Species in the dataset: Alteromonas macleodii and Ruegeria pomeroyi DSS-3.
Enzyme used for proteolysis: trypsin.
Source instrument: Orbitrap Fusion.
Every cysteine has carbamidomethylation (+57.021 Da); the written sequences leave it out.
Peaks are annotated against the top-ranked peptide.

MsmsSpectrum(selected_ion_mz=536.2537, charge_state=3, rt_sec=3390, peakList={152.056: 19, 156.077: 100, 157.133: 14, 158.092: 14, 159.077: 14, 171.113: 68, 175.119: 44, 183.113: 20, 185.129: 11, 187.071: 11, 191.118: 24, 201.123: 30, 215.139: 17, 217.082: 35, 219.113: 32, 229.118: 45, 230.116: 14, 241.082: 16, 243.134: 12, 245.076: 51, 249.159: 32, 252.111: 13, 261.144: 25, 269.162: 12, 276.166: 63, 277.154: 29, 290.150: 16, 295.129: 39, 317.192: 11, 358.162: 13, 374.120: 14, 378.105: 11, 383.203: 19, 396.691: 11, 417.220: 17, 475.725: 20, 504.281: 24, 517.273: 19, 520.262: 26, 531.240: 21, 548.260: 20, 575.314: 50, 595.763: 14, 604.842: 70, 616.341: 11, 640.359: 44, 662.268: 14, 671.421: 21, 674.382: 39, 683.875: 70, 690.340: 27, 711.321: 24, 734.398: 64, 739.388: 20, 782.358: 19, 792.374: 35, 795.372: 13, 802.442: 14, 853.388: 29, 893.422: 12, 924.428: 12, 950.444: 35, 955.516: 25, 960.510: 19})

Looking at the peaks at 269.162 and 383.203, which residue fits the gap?
The peaks are 114.041 apart, matching asparagine (N) with residue mass 114.043.

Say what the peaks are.
156.077 is y1; 269.162 is y2; 383.203 is y3; 520.262 is y4; 792.374 is y7; 396.691 is y7 2+; 893.422 is y8; 950.444 is y9; 475.725 is y9 2+; 171.113 is b2; 531.240 is y10-H2O 2+; 595.763 is y11-H2O 2+; 358.162 is internal-LDE; 374.120 is internal-DEE

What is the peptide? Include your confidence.
GILDEEGTGSQHNLH [almost certain]

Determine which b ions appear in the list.
b2.

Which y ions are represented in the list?
y1, y2, y3, y4, y7, y8 and y9.

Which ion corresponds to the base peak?
That's y1 at m/z 156.077, in other words the last residue (H), charge 1+.